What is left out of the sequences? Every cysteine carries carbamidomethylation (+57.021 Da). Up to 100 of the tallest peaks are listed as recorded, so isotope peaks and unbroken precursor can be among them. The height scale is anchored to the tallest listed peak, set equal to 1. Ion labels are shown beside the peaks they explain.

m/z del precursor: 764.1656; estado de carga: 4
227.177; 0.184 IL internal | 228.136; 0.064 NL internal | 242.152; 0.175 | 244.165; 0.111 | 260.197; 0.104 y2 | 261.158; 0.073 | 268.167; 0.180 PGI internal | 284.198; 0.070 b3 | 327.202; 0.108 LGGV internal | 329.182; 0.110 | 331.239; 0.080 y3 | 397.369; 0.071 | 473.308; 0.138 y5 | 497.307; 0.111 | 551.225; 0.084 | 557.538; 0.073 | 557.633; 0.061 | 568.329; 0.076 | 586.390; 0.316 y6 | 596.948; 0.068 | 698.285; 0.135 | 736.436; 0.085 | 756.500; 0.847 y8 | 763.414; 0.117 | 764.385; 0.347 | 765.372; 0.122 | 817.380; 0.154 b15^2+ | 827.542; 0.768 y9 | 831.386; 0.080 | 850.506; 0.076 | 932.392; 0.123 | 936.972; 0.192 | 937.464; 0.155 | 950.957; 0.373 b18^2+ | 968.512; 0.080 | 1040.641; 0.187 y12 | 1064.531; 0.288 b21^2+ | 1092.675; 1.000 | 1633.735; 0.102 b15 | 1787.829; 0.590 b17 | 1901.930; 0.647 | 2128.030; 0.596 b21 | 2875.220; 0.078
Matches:
  LGIQDTCGVHNLHGMPGILGGVAGILAAALK, 90%
Mods: only the fixed ones; Chemical formula: C134H225N39O38S2; Calculated mass: 3052.6314 Da; Precursor mass error: +0.6 ppm; From protein: Ammonium transporter Rh type A (rhag, Q7T067); Order taken from the database: L1-I3, Q4-M15, P16-G17, G24-I25, L30-K31

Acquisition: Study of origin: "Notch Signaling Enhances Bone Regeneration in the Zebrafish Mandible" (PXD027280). The origin of the sample is Danio rerio. The sample: material: regenerating mandible tissue. Protease for the digest: trypsin. Mass spectrometer used: Q Exactive HF. Charge deconvolution was applied to those fragments whose charge was readable.